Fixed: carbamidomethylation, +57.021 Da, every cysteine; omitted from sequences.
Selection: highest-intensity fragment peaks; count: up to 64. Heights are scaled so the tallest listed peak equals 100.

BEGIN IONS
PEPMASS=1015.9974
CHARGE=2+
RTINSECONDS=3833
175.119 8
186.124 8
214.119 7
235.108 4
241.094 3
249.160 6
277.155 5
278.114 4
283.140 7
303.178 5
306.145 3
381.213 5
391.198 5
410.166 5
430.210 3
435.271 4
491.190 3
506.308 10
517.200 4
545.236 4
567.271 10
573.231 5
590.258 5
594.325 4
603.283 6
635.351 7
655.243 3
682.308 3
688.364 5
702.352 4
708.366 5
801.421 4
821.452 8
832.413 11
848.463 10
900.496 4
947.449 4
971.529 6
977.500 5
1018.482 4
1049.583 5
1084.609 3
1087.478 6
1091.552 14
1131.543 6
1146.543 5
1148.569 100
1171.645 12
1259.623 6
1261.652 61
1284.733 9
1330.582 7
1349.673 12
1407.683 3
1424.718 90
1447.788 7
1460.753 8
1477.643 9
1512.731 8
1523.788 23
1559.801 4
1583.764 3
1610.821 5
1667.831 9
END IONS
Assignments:
- 381.213: y_3 +SFK
- 594.325: y_5 +NV
- 708.366: y_6 +N
- 821.452: y_7 +L
- 1349.673: y_12
- 1512.731: y_13 +Y
- 1583.764: y_14 +A
- 214.119: b_2 +NV
- 277.155: y_2-17
- 283.140: b_3-18
- 430.210: b_4-18
- 186.124: a_2
Suggested sequence: NVSFAYGEENVLNNVSFK
Conf.: 90%
Formula: C91H135N23O30 | Error: +2.8 ppm | Share of listed intensity explained: 12% | Bond coverage: 8 of 17
Looks chimeric with: YSNGSVYLGNENVEAFLR, 2+, precursor 1016.50. Ions: y_1 175.119, y_3 435.271, y_4 506.308, y_5 635.351, y_7 848.463, y_8 977.500, y_9 1091.552, y_10 1148.569, y_11 1261.652, y_12 1424.718, y_13 1523.788, y_14 1610.821, y_15 1667.831

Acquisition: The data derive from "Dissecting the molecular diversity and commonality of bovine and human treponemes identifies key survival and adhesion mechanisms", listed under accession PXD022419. Recorded for this sample: organism: Treponema phagedenis; material: cell pellet. The peptides come from proteins digested with trypsin. MS/MS acquired on Q Exactive.